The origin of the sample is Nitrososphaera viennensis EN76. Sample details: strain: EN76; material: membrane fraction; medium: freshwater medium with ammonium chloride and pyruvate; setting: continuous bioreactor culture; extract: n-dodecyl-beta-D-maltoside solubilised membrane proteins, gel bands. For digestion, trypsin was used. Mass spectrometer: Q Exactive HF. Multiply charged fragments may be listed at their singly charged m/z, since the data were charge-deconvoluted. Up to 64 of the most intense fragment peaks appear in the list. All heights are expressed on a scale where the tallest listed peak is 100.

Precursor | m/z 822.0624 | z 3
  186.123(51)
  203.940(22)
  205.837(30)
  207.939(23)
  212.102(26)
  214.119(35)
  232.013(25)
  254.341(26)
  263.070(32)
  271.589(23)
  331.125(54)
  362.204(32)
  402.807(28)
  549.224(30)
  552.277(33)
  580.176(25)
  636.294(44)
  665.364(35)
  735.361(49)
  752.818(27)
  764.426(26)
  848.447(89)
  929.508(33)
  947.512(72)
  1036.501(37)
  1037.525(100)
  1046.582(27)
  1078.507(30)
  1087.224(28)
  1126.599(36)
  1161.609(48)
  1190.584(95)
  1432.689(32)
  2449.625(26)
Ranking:
* TNDAFSPNPAQANVGDTVIW[Trp->Kynurenin]TNK | toss-up, 40%
Observed mass: 2463.165 Da
Explained peaks:
- 1037.525: y9
- 848.447: y7-17
- 331.125: b3
- 665.364: y5
- 552.277: y4
- 362.204: y3
- 1432.689: y13-17
- 549.224: b5
- 764.426: y6